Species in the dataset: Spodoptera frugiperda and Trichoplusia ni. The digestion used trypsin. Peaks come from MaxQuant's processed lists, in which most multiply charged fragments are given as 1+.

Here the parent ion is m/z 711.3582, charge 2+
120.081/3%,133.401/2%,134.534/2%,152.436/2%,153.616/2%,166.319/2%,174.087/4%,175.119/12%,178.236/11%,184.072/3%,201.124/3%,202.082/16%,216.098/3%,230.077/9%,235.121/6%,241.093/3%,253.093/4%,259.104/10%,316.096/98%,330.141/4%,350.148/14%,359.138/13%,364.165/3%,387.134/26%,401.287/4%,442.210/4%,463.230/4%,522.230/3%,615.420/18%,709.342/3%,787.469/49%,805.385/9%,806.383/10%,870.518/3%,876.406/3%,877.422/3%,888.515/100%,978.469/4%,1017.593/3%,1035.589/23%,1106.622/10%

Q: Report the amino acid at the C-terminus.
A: Residue: arginine (R).

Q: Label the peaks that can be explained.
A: y_1 +R (175.119), y_3 +LI (401.287), y_5 +TL (615.420), y_7 +GD (787.469), y_8 +T (888.515), y_9 +F (1035.589), y_10 +A (1106.622), b_3 +[-17.0265]-QGM[+15.9949] (316.096), b_4 +A (387.134), a_4 (359.138), imm. F (120.081)

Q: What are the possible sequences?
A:
  [-17.0265]-QGM[+15.9949]AFTGDTLLIR, confident

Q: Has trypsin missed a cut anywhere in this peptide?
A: No, none.

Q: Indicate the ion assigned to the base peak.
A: m/z 888.515 is assigned as y_8, that is, the last 8 residues (TGDTLLIR), charge 1+.